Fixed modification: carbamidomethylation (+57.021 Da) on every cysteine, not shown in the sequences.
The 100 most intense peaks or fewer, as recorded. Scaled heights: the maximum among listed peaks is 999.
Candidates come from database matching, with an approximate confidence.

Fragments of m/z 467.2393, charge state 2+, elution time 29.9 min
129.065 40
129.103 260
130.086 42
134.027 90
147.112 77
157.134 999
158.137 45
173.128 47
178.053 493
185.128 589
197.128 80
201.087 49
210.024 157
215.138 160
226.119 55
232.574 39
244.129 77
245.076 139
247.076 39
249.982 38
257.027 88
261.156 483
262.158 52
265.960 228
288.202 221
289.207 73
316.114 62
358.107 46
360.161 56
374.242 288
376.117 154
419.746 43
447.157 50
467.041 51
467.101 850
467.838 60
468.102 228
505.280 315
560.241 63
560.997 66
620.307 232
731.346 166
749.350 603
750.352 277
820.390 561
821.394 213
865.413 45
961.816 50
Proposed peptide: LAEDMLNK, probability 0.99
Formula: C39H68N10O14S; Precursor mass error: +0.4 ppm; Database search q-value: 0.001; Neutral mass: 932.464 Da; Order not fixed by the main ion series: none
Peak labels:
157.134	a2+
749.350	y6+
185.128	b2+
820.390	y7+
261.156	y2+
505.280	y4+
374.242	y3+
750.352	y6+ isotope
129.103	y1-H2O+
620.307	y5+
821.394	y7+ isotope
731.346	y6-H2O+
376.117	int EDM
245.076	int ED
147.112	y1+
244.129	y2-NH3+
560.241	b5+
316.114	int AED
360.161	int DML
262.158	y2+ isotope
447.157	int AEDM
201.087	int AE
358.107	int EDM-H2O
158.137	a2+ isotope
130.086	y1-NH3+
247.076	int DM

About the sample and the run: The proteins packaged in purified particles of medusavirus, a large DNA virus from hot spring water that infects Acanthamoeba, were identified. A single shotgun proteomics run of the purified virions was acquired. Experimental condition: organism: Medusavirus; material: purified virus particles; extract: whole virion proteins, tryptic digest; genome: AP018495. The sample was digested using trypsin. Acquisition was done on Q Exactive Plus.